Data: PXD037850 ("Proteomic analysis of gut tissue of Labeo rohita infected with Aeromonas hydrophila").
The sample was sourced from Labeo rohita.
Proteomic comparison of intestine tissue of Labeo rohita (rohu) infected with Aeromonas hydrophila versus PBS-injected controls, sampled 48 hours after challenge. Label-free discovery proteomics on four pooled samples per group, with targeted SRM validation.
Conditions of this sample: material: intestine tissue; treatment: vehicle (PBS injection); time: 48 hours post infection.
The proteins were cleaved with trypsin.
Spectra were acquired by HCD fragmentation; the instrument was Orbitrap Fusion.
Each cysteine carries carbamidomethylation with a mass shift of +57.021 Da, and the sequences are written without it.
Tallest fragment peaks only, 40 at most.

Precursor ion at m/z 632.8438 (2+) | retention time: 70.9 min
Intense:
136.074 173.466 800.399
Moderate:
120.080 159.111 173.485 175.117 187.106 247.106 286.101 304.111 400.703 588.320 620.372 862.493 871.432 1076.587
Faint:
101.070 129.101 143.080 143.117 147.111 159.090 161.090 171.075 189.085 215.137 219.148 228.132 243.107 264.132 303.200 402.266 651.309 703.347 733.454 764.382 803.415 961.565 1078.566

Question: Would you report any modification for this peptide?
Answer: No, none to report.

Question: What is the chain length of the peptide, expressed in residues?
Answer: 12 amino acid residues.

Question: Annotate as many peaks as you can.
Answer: immonium F at 120.080, y1-H2O at 129.101, y1 at 147.111, a2 at 161.090, b2-H2O at 171.075, b2 at 189.085, internal-AVG at 228.132, b3-H2O at 286.101, y3 at 303.200, b3 at 304.111, y4 at 402.266, y6 at 620.372, y7 at 733.454, y8 at 862.493, y9 at 961.565, y10 at 1076.587

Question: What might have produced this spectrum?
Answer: STDVEIFAVGVK
P(correct): 99%

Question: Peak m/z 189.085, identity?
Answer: m/z 189.085: b2, the first 2 residues (ST), charge 1+.

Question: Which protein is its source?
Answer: Collagen alpha-1(XII) chain (ROHU_016329, A0A498NK49), residues 1632 to 1643 (shared; other genes: 1).

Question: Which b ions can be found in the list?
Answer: b2 and b3.